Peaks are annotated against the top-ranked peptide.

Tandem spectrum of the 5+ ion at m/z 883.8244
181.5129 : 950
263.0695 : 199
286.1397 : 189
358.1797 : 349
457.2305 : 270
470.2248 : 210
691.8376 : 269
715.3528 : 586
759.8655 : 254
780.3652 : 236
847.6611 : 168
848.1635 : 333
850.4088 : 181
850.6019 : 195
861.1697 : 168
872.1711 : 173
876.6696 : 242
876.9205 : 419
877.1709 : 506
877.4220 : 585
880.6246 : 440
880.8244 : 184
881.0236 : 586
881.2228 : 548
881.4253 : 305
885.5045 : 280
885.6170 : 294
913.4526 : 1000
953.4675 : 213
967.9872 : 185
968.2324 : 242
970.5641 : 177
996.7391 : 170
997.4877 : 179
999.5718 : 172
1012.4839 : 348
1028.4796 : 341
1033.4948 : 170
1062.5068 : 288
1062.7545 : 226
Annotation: 913.4526 = y7 | 715.3528 = y5 | 358.1797 = y5^2+ | 1028.4796 = y8 | 457.2305 = y7^2+ | 691.8376 = y12^2+ | 470.2248 = internal PTGVD | 286.1397 = b3
Likeliest peptide: GLDM(+15.99)DGFLEDIKHAPAGSVFLLHAC(+57.02)AHNPTGVDPTPEQWR
Reliability: low
Alternatives: none

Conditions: Material from Chlamydomonas reinhardtii was analysed. The sample: strain: CC-4422 (dhc1b-3, mt+); genotype: dhc1b-3 temperature-sensitive dynein-2 heavy chain mutant; material: cilia; treatment: 34 °C for 10 hours, in situ DSSO cross-linking; medium: Tris-acetate-phosphate (TAP); extract: DSSO cross-linked peptides, size exclusion chromatography fraction; fraction: SEC A4. Digestion: trypsin. Recorded on Orbitrap Eclipse.